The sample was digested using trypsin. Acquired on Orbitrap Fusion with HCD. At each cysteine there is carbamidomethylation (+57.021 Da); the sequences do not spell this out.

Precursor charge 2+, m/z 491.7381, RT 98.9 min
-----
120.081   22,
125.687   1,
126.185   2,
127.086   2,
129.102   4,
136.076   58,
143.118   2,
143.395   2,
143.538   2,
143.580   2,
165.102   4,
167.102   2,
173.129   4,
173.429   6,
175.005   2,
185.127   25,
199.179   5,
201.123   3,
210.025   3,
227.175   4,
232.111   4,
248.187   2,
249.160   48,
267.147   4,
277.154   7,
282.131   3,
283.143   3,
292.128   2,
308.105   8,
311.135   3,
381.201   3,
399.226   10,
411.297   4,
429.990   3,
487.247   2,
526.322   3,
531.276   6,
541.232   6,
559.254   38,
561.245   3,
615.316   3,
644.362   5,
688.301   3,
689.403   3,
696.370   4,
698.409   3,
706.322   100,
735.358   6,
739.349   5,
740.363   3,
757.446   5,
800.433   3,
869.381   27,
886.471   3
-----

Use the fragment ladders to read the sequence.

From precursor m/z 491.7381 and charge 2+, the neutral mass comes to 981.462 Da.

y ladder, read from the C-terminal end, beginning with water plus a proton (19.018):
y1 185.127: +166.109 = R(+10.01)
y3 399.226: +214.099 = perhaps D + V (order unknown)
y4 559.254: +160.028 = C(+57.02)
y5 706.322: +147.068 = F
y6 869.381: +163.059 = Y
Step from the last y ion to MH+: 113.09 = L/I

Combined: LYFC[214.099 Da]R(+10.01). These steps give only the mass of each gap. Each L may be isoleucine.

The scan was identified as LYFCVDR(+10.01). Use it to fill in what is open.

The gap of 214.099 is VD, calculated 214.095.
Calculated mass 981.462 Da; observed 981.462 Da.

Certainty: 0.99
Marked peaks:
- 185.127: y1
- 399.226: y3
- 559.254: y4
- 706.322: y5
- 869.381: y6
- 277.154: b2
- 249.160: a2
- 308.105: FC internal
- 120.081: imm. F
- 136.076: imm. Y